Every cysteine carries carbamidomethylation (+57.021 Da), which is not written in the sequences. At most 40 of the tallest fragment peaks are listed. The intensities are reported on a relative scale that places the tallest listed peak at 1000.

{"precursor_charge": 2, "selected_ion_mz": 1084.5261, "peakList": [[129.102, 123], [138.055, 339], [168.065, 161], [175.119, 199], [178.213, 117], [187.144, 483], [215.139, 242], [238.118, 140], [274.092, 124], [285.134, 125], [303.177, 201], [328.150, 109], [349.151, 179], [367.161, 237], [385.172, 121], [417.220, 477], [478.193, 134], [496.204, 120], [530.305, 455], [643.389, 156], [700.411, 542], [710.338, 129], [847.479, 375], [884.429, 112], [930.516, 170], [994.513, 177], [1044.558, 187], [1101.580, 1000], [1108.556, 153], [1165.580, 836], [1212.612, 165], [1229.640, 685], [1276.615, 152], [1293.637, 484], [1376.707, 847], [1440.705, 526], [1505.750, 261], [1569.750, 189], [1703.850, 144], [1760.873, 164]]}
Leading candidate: TLEGPTEFQGNM(ox)FGLLNQR (0.99)
Observed mass: 2167.038 Da
Fragment assignments: y1 +R 175.119; y2 +Q 303.177; y3 +N 417.220; y4 +L 530.305; y5 +L 643.389; y6 +G 700.411; y7 +F 847.479; y8 +M(ox) 994.513; y9 +N 1108.556; y10 +G 1165.580; y11 +Q 1293.637; y12 +F 1440.705; y13 +E 1569.750; y15 2+ +PT 884.429; b2 +TL 215.139; y8-CH4SO 930.516; y9-CH4SO 1044.558; y10-CH4SO 1101.580; y11-CH4SO 1229.640; y11-NH3 1276.615; y12-CH4SO 1376.707; y13-CH4SO 1505.750; y15-CH4SO 1703.850; y16-CH4SO 1760.873; b7-H2O 710.338; a2 187.144; internal PTE 328.150; internal EGPT 385.172

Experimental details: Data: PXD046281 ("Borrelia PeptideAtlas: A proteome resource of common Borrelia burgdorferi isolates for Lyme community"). Organism(s): Borreliella burgdorferi.